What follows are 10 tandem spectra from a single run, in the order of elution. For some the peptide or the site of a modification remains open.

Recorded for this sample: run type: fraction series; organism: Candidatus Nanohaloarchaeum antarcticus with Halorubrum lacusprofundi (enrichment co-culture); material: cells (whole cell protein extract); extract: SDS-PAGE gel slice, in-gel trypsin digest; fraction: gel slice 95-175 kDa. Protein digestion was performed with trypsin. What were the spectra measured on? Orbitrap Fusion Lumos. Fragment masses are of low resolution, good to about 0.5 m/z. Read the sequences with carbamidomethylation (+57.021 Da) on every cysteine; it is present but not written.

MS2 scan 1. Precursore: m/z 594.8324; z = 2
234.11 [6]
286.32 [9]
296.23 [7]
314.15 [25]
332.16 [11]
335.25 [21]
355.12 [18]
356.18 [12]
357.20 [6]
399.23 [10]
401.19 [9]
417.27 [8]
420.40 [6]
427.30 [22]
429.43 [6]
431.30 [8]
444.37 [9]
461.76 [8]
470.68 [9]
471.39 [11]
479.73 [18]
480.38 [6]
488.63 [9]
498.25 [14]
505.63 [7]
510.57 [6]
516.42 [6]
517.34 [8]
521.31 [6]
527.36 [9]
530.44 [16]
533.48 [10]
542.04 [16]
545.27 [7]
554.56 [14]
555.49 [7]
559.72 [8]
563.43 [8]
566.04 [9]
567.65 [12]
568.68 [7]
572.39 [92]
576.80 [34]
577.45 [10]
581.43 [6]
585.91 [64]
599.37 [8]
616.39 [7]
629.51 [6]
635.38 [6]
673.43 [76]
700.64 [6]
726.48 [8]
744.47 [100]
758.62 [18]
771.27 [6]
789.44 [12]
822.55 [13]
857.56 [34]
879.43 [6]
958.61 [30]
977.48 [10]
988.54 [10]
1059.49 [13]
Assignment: ETTLATPATRK (near certain)
Mass error: -0.6 ppm
Fragment assignments: y5 at 572.39 | y6 at 673.43 | y7 at 744.47 | y8 at 857.56 | y8++ at 429.43 | y9 at 958.61 | y9++ at 479.73 | y10++ at 530.44 | b3 at 332.16 | b5 at 516.42 | y7-H2O at 726.48 | b3-H2O at 314.15 | b4-H2O at 427.30 | b5-H2O at 498.25 | b6-H2O at 599.37 | a4 at 417.27 | precursor-H2O++ at 585.91

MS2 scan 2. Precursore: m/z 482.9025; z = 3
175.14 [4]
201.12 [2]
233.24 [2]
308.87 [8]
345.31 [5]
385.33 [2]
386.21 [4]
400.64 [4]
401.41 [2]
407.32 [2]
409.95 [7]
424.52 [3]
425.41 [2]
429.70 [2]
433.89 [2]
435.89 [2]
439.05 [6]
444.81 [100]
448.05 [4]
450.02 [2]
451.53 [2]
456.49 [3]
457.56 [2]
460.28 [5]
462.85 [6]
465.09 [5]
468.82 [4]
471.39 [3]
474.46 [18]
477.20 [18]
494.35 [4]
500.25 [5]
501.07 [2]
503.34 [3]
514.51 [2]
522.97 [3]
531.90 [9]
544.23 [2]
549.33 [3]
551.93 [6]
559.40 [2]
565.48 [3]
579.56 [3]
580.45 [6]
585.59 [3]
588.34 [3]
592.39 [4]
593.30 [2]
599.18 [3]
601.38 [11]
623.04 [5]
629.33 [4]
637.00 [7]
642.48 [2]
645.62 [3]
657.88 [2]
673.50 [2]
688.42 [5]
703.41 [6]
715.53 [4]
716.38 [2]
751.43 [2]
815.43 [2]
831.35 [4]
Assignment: DLRDESDRDGIR (very likely); DIRDESDRDGIR (long shot)
These differ only by I and L, which have the same mass.
Mass error: -0.1 ppm
Fragment assignments for the first candidate: y1 at 175.14 | y3 at 345.31 | y4 at 460.28 | y5++ at 308.87 | y8++ at 474.46 | y9++ at 531.90 | y11+++ at 444.81 | b3 at 385.33 | b4 at 500.25 | b5 at 629.33 | b7 at 831.35 | b8++ at 494.35 | a2 at 201.12 | precursor-H2O+++ at 477.20 | b4 isotope at 501.07

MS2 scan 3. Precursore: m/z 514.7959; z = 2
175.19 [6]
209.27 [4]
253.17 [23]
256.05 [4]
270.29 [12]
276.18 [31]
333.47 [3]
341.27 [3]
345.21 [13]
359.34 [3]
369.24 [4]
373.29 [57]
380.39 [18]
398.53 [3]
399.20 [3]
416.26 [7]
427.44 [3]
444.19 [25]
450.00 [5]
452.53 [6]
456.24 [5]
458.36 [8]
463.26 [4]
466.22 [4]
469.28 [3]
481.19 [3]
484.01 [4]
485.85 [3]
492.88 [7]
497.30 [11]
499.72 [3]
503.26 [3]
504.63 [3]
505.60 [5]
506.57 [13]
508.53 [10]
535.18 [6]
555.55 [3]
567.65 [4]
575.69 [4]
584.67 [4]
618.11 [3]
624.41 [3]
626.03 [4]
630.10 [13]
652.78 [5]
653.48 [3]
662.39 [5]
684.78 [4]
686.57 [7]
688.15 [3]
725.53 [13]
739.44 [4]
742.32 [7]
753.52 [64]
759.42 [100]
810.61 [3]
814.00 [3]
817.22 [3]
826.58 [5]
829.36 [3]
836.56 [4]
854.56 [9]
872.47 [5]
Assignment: LRPSLGETR (near certain)
Mass error: -0.2 ppm
Fragment assignments: y1 at 175.19 | y2 at 276.18 | y6 at 662.39 | y7 at 759.42 | y7++ at 380.39 | b2 at 270.29 | b6 at 624.41 | b7 at 753.52 | b8 at 854.56 | b2-NH3 at 253.17 | b8-H2O at 836.56 | a7 at 725.53 | a8 at 826.58

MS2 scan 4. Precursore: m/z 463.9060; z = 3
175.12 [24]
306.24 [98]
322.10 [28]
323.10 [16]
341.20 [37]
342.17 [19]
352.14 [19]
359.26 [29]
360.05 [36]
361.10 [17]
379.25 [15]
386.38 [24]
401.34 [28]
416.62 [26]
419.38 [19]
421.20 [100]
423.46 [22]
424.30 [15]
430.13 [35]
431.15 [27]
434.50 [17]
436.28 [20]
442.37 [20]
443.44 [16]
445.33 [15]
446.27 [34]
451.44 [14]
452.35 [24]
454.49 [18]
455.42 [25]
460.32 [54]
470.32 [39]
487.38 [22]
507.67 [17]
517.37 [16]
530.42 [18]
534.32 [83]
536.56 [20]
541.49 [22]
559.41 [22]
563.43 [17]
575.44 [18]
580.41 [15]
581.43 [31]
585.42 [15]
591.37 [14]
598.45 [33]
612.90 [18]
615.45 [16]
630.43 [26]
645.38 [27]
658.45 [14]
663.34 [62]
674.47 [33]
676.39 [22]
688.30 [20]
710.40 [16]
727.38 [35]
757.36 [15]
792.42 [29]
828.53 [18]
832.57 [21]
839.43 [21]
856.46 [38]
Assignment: KLVEQEEIDMR (near certain)
Mass error: -0.6 ppm
Fragment assignments: y1 at 175.12 | y2 at 306.24 | y3 at 421.20 | y4 at 534.32 | y5 at 663.34 | y6 at 792.42 | b3 at 341.20 | b4 at 470.32 | b5 at 598.45 | b6 at 727.38 | b7 at 856.46 | b5-H2O at 580.41 | a4 at 442.37

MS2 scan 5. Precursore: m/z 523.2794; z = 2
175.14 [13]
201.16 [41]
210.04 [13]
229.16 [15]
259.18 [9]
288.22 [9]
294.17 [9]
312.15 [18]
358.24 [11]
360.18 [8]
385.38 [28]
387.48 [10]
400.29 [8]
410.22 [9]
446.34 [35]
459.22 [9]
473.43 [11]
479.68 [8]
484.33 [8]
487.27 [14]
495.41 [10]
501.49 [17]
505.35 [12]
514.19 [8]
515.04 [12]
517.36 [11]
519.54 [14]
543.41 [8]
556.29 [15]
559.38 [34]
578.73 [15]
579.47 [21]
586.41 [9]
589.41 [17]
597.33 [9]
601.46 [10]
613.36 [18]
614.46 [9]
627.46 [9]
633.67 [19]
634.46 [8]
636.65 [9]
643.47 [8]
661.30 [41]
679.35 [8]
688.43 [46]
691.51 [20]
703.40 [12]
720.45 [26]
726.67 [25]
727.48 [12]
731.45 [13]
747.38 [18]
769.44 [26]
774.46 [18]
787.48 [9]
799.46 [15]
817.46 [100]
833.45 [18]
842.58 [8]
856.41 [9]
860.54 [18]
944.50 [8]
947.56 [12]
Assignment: DIEEISALR (very likely)
Mass error: -0.9 ppm
Fragment assignments: y1 at 175.14 | y2 at 288.22 | y4 at 446.34 | y5 at 559.38 | y6 at 688.43 | y7 at 817.46 | b2 at 229.16 | b3 at 358.24 | b4 at 487.27 | y7-H2O at 799.46 | y7-H2O++ at 400.29 | a2 at 201.16

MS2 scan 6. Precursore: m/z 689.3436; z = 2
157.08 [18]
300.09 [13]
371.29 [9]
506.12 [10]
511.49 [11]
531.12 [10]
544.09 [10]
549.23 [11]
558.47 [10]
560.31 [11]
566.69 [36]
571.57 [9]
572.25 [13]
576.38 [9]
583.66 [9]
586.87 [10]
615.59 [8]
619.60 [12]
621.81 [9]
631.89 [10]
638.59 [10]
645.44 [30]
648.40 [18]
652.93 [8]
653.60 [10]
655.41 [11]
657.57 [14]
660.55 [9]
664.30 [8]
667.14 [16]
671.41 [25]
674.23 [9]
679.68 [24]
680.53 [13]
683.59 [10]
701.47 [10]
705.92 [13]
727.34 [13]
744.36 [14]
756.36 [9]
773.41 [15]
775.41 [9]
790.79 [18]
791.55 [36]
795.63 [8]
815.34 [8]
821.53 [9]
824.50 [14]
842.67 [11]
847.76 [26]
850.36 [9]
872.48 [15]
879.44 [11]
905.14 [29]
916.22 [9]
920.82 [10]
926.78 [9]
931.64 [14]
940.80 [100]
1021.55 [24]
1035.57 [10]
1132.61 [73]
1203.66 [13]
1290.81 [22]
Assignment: none found

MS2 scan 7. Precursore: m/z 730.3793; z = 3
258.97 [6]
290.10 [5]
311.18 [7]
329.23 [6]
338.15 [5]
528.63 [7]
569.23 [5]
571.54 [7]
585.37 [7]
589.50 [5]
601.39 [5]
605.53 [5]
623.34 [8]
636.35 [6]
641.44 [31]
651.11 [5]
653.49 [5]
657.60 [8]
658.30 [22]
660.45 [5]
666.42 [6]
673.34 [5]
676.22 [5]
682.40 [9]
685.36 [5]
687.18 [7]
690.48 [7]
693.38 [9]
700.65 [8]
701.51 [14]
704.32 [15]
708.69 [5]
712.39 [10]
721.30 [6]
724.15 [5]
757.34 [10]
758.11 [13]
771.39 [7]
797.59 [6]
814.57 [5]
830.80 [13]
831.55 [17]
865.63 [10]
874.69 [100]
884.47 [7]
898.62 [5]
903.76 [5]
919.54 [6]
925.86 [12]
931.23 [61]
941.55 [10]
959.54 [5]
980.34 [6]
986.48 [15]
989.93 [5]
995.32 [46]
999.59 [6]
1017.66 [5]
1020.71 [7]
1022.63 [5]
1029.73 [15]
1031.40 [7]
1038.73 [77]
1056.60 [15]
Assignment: no confident match

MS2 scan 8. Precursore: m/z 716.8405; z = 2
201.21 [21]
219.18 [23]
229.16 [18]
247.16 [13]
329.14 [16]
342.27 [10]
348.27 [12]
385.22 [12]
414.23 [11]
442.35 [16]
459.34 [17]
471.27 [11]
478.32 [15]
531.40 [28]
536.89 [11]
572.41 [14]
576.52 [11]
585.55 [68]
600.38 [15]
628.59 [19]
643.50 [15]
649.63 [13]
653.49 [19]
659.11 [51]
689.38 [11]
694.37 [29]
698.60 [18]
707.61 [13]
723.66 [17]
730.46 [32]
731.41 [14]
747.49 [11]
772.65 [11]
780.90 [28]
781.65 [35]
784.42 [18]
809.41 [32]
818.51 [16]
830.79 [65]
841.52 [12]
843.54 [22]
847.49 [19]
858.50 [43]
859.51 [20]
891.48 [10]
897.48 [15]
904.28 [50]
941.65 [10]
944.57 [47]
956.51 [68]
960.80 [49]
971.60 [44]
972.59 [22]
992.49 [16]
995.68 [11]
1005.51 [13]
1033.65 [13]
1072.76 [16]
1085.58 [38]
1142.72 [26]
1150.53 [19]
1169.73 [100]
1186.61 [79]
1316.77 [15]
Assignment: not identified

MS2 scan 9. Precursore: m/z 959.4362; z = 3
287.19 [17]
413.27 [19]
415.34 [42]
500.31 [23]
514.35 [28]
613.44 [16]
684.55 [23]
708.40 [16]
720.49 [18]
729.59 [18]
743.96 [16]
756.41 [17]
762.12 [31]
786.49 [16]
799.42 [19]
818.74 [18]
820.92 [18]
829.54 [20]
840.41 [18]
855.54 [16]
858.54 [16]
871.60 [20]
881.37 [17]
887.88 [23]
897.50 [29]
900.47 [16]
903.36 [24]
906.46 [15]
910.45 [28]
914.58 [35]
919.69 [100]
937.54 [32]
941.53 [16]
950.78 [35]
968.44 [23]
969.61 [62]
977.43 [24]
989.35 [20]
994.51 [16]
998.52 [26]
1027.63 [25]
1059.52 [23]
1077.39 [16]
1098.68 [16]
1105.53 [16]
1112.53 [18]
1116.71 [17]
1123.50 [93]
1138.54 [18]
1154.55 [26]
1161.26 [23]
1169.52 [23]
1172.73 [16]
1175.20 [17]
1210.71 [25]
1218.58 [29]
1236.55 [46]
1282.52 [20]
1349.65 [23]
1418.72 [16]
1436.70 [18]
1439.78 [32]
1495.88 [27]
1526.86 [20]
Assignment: no confident match

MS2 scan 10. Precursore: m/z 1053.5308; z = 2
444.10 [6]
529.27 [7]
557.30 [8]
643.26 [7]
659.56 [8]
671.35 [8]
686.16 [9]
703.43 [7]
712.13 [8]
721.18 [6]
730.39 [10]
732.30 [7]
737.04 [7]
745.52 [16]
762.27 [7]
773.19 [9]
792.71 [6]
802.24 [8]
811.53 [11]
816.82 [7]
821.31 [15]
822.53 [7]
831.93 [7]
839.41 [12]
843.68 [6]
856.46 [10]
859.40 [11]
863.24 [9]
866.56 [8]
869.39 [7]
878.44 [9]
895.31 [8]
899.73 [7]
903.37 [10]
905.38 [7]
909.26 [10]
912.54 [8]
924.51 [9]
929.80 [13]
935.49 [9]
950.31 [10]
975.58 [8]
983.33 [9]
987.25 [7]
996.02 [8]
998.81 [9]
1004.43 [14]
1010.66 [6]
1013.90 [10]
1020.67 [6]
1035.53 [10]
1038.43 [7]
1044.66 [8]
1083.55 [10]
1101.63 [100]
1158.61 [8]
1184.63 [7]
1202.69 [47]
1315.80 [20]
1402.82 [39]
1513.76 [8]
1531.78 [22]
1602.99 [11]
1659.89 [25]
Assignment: FGLEGAESLTPCVSELIQR (near certain)
Mass error: +0.4 ppm
Fragment assignments: y4 at 529.27 | y6 at 745.52 | y9 at 1101.63 | y10 at 1202.69 | y11 at 1315.80 | y12 at 1402.82 | y13 at 1531.78 | y14 at 1602.99 | y14++ at 802.24 | y15 at 1659.89 | y16++ at 895.31 | y9-H2O at 1083.55 | y10-H2O at 1184.63 | y13-H2O at 1513.76 | b6-H2O at 557.30 | precursor-H2O++ at 1044.66